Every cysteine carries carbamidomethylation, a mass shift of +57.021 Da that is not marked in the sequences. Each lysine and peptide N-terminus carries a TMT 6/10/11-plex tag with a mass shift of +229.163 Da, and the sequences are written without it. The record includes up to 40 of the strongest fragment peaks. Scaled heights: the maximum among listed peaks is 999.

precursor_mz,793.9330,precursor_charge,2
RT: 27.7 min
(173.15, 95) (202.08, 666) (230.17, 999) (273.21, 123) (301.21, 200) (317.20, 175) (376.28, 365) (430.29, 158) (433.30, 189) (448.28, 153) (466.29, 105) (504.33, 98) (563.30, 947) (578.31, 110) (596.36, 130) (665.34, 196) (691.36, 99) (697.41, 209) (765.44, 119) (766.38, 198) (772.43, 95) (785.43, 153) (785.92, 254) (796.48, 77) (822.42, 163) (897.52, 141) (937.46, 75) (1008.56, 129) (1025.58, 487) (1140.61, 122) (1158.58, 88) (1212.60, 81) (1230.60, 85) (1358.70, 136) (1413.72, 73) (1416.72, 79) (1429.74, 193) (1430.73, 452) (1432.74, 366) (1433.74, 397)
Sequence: SLYNDNFQK [0.80]
Assignments: 230.17: cleaved tag, 376.28: y1, 317.20: b1, 822.42: b5, 430.29: b2, 765.44: y4, 504.33: y2

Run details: Species: Chryseobacterium sp. P567. The sample: strain: WX1; material: cells; time: 24 h; medium: doxycycline degradation medium. Protease for the digest: trypsin. Fragmentation was carried out by HCD, with Orbitrap Exploris 480 as the instrument.